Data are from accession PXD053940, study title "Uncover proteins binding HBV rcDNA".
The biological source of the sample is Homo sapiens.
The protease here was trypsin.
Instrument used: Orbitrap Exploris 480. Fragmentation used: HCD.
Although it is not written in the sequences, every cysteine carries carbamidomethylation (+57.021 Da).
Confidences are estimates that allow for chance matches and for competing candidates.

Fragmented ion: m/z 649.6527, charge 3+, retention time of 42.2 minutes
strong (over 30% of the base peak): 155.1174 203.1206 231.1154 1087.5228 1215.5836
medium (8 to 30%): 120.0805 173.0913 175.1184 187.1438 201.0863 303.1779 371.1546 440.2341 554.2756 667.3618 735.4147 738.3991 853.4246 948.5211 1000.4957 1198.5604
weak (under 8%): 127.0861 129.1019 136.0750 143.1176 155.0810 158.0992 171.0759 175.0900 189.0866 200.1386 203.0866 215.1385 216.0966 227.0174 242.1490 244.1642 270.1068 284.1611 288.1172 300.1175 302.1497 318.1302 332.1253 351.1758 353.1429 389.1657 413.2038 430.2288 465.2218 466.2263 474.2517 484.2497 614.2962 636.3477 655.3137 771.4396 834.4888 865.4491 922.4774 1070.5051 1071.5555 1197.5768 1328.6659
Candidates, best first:
- VMAESTIQSFDAINHQR, probability 0.99
Calculated mass: 1945.9316 Da | Bonds covered: 13 of 16 | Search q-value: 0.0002 | From protein: Paternally-expressed gene 3 protein (PEG3, Q9GZU2) | Organism: Homo sapiens
Matched peaks: 120.0805 -> immonium F | 171.0759 -> int(ST-H2O) | 173.0913 -> int(AE-CO) | 175.1184 -> y1 | 187.1438 -> int(TI-CO) | 189.0866 -> int(ST) | 201.0863 -> int(AE) | 203.1206 -> a2 | 215.1385 -> int(TI) | 216.0966 -> int(QS) | 231.1154 -> b2 | 242.1490 -> int(IQ) | 270.1068 -> int(AES-H2O) | 288.1172 -> int(AES) | 300.1175 -> int(EST-H2O) | 302.1497 -> b3 | 303.1779 -> y2 | 318.1302 -> int(EST) | 332.1253 -> int(MAE) | 389.1657 -> int(AEST) | 430.2288 -> int(STIQ) | 440.2341 -> y3 | 554.2756 -> y4 | 667.3618 -> y5 | 738.3991 -> y6 | 853.4246 -> y7 | 1000.4957 -> y8 | 1070.5051 -> y9-NH3 | 1087.5228 -> y9 | 1197.5768 -> y10-H2O | 1198.5604 -> y10-NH3 | 1215.5836 -> y10 | 1328.6659 -> y11